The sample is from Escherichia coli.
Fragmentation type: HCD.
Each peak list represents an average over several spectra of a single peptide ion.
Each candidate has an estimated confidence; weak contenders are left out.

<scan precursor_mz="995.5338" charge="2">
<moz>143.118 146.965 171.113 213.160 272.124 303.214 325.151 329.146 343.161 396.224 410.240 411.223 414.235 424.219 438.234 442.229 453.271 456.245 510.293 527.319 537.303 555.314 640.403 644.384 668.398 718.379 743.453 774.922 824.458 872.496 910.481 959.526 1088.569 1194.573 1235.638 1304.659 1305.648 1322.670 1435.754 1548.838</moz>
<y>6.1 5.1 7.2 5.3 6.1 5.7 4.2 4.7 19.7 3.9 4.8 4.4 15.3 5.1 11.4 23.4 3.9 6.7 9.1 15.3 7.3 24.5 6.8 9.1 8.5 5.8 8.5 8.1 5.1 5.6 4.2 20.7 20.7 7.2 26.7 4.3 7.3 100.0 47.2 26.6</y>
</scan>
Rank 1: GLGDVLISFESEVNNIRK 0.99
Modified residues: none
Theoretical neutral mass: 1989.0531 Da
Bond coverage: 12 of 17
Protein: Thiosulfate-binding protein (cysP, P16700)
Position in protein: 209-226
Stretches of unproven order: G1-L2, G3-D4, N14-I16, R17-K18
Annotation:
a2+: 143.118
b2+: 171.113
int VL: 213.160
int GDV: 272.124
y2+: 303.214
b4-H2O+: 325.151
b4+: 343.161
a5+: 414.235
b5-H2O+: 424.219
b5+: 442.229
a6+: 527.319
b6-H2O+: 537.303
b6+: 555.314
a7+: 640.403
y5+: 644.384
b7+: 668.398
y12++: 718.379
y6+: 743.453
y13++: 774.922
y14++: 824.458
y7+: 872.496
y16++: 910.481
y8+: 959.526
y9+: 1088.569
y10+: 1235.638
y11-H2O+: 1304.659
y11-NH3+: 1305.648
y11+: 1322.670
y12+: 1435.754
y13+: 1548.838